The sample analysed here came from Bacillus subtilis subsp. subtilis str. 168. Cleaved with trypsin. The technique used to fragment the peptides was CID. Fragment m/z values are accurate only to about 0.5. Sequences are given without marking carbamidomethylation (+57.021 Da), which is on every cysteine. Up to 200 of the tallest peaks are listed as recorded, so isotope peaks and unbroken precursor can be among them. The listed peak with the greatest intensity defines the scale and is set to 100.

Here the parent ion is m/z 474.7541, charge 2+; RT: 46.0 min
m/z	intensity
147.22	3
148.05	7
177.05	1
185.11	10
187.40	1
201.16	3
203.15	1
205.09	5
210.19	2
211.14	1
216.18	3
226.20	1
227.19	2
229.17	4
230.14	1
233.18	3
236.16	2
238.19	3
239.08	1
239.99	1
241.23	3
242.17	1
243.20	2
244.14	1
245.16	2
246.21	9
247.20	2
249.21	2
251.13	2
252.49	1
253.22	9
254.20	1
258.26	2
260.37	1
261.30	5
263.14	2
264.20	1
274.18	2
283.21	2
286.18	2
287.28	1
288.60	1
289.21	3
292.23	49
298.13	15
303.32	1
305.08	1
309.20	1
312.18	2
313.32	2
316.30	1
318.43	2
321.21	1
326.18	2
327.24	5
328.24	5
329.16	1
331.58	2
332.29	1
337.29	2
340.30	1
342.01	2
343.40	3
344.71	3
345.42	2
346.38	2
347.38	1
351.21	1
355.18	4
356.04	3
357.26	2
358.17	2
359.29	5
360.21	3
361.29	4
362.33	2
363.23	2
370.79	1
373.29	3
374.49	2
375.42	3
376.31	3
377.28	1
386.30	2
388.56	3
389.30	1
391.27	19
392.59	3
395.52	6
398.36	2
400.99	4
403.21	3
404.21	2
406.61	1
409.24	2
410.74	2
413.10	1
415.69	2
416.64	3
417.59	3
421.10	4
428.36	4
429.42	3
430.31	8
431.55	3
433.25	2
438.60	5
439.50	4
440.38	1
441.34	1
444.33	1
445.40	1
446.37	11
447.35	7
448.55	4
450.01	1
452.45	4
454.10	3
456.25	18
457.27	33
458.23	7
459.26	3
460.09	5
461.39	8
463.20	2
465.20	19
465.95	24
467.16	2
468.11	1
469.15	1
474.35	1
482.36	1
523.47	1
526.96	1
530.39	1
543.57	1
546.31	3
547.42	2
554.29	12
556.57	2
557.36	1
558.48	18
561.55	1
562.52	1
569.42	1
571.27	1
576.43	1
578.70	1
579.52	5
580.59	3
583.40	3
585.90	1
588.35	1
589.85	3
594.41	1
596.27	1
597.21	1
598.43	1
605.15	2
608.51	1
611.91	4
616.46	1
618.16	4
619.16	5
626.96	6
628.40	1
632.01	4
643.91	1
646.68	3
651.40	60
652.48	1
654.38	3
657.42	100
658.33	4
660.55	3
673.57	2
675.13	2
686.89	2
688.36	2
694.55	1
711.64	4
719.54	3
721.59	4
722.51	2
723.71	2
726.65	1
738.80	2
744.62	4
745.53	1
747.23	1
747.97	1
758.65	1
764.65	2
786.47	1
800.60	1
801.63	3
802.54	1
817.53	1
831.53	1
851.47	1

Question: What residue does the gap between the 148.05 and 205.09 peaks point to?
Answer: It works out to 57.04, which fits glycine (G) (residue mass 57.02).

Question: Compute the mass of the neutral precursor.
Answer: 947.494 Da; that is (m/z − 1.00728) times 2.

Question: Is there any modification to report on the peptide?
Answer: No reportable modification.

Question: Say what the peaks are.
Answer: y1+ = 148.05, y2+ = 205.09, y3+ = 292.23, y4+ = 391.27, y5+ = 554.29, y6+ = 651.40, b2+ = 185.11, b3+ = 298.13, b5+ = 558.48, b6+ = 657.42, b7+ = 744.62, b8+ = 801.63, precursor-H2O++ = 465.95, y6+ iso1 = 652.48, b6+ iso1 = 658.33, b7+ iso1 = 745.53, b8+ iso1 = 802.54

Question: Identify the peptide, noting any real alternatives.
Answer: ALLPYVSGE [high]

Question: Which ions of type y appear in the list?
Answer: y1, y2, y3, y4, y5 and y6.

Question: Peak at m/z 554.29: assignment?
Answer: Assignment for m/z 554.29: y5+, i.e. the last 5 residues (YVSGE), charge 1+.

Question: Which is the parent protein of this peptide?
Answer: Small ribosomal subunit protein bS18 (rpsR, P21475), residues 71 to 79.

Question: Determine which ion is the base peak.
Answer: The peak at m/z 657.42 belongs to b6+, i.e. the first 6 residues (ALLPYV), charge 1+.